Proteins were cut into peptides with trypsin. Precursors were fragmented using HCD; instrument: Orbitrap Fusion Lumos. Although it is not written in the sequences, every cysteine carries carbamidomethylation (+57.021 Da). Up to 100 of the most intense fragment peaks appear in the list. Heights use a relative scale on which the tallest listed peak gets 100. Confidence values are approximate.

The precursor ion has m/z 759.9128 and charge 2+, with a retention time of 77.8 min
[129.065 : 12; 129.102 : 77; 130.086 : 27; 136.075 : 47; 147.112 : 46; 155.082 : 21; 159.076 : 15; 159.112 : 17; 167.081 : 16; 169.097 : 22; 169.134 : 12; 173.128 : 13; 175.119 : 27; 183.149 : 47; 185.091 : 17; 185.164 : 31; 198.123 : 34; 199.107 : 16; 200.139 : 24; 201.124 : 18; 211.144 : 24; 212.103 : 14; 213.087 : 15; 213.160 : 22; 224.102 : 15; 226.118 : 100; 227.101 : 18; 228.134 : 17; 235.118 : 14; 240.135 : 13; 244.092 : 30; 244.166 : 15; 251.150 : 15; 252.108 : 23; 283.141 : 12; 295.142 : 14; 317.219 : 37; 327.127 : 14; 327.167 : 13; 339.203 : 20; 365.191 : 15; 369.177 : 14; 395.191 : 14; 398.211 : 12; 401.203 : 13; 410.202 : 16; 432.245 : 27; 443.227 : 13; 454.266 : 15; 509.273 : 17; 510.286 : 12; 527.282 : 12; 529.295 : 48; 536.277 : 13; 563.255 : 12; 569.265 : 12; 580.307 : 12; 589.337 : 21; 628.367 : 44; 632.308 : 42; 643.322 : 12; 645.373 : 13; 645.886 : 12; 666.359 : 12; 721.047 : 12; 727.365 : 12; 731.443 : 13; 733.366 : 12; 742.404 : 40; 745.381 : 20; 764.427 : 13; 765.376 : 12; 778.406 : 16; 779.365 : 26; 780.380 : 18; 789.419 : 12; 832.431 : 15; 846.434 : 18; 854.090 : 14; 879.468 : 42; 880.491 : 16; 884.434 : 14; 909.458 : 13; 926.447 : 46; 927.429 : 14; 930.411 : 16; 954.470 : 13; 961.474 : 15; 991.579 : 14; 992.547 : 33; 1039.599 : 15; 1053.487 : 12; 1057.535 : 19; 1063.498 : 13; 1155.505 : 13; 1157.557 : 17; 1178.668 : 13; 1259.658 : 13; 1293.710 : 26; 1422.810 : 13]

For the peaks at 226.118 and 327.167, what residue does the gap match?
gap=101.049; residue=threonine (T); residue mass=101.048

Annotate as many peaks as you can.
147.112,y1
317.219,y3
432.245,y4
628.367,y6
742.404,y7
879.468,y8
992.547,y9
1293.710,y12
226.118,b2
327.167,b3
527.282,b5
129.102,y1-18
130.086,y1-17
410.202,b4-18
509.273,b5-18
198.123,a2
365.191,int(IHN)
369.177,int(PVDG)

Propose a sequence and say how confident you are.
PQTTVIHNPVDGIK, probability 99%

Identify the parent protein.
Calcium/calmodulin-dependent protein kinase type II subunit beta (Camk2b, P28652), residues 379 to 392.

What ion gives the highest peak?
Assignment for m/z 226.118: b2, i.e. the first 2 residues (PQ), charge 1+.